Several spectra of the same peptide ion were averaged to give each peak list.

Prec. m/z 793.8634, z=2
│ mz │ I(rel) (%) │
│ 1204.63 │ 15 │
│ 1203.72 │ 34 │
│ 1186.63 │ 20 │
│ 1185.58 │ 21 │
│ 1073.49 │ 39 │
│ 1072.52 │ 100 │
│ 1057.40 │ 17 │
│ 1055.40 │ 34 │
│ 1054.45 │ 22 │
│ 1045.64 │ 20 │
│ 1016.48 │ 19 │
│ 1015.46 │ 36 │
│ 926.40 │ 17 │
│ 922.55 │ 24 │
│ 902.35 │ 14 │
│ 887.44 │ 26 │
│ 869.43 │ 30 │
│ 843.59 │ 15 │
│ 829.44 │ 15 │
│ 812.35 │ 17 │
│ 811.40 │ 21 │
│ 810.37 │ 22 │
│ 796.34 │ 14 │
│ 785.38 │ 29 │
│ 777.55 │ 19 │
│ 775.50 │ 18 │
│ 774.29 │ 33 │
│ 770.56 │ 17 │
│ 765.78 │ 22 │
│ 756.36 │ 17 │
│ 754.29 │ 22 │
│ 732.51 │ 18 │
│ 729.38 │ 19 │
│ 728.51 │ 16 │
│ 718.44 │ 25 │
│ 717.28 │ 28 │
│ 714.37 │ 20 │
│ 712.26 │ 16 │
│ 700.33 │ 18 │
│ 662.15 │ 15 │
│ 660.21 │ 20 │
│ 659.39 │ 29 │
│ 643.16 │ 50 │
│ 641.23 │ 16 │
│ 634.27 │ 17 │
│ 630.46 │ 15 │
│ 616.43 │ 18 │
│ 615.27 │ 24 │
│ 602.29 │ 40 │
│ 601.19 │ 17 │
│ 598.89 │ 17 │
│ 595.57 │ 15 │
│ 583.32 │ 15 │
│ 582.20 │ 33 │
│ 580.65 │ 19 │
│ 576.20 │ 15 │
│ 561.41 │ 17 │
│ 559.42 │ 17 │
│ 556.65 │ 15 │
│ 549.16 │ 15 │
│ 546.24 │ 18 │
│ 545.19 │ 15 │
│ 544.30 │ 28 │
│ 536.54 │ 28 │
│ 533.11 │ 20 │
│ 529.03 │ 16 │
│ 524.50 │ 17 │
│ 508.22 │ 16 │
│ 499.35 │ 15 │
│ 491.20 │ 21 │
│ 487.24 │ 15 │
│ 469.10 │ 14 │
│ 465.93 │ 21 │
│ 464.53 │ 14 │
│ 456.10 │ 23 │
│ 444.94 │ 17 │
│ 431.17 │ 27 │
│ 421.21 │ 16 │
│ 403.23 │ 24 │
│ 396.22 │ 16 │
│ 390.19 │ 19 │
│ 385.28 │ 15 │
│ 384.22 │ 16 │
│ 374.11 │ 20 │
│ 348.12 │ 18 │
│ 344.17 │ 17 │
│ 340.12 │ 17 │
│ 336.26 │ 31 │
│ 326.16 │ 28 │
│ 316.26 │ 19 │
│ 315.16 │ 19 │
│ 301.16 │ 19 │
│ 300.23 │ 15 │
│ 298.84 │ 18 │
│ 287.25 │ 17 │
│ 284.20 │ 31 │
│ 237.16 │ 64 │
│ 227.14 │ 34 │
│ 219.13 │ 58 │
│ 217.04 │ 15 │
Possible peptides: {"GPEFLDDLQGMFAF": "firm, 99%"}
Modified residues: none
Molecular formula: C74H103N15O22S
Theoretical neutral mass: 1585.7123 Da
Share of listed intensity explained: 28%
Backbone bonds with an ion: 10 of 13
Protein match: Asparagine synthetase B [glutamine-hydrolyzing] (asnB, P22106)
Taxon: Escherichia coli
Peaks accounted for: 1072.52 b10, 237.16 y2, 219.13 y2-18, 1073.49 b10 isotope, 1015.46 b9, 774.29 b7, 284.20 b3, 869.43 b8-18, 659.39 b6, 544.30 b5, 431.17 b4, 887.44 b8, 403.23 a4, 1185.58 b11-18, 1016.48 b9 isotope, 700.33 y6, 756.36 b7-18, 641.23 b6-18, 384.22 y3

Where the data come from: The sample is from Escherichia coli. Fragmentation used: HCD. Fragment masses are of low resolution, good to about 0.5 m/z.